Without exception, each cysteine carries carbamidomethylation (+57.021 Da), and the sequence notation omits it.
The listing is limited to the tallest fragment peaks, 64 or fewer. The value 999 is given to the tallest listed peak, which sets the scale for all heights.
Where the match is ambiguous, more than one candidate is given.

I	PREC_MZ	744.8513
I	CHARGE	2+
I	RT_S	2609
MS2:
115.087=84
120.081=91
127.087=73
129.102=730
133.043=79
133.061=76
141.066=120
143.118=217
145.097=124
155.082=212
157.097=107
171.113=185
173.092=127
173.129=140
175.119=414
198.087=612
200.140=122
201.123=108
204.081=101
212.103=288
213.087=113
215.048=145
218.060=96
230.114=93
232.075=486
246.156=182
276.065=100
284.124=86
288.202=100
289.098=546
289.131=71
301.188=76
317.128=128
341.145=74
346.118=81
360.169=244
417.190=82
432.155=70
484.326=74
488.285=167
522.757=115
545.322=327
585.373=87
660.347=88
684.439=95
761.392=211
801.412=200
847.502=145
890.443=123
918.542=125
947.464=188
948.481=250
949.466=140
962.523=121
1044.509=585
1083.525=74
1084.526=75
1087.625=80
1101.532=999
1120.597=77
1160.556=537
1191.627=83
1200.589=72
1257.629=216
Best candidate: ACGVGPGETDAWLR, probability 0.99
Chemical formula: C63H97N19O21S
Error: +3.6 ppm
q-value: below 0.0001
Stretches of unproven order: A1-C2, A11-W12
Fragment matches:
175.119	y1
288.202	y2
545.322	y4
660.347	y5
761.392	y6
890.443	y7
947.464	y8
1044.509	y9
522.757	y9^2
1101.532	y10
1200.589	y11
1257.629	y12
232.075	b2
289.098	b3
1083.525	y10-H2O
1084.526	y10-NH3
204.081	a2
212.103	GPG internal
284.124	PGE internal
317.128	CGV internal
341.145	GPGE internal
133.043	imm C(cam)
Probably co-isolated: ATGVDCVGDAKPDFPTDLEAR, charge 3, m/z 745.35; its peaks: b2 173.092, b3 230.114, y2 246.156, y4 488.285, y7 801.412, y8 948.481, y10 1160.556

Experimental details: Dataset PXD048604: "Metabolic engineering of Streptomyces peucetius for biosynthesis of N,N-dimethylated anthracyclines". Sample origin: Streptomyces peucetius subsp. caesius. Enzyme: trypsin. These are HCD spectra acquired on Q Exactive HF.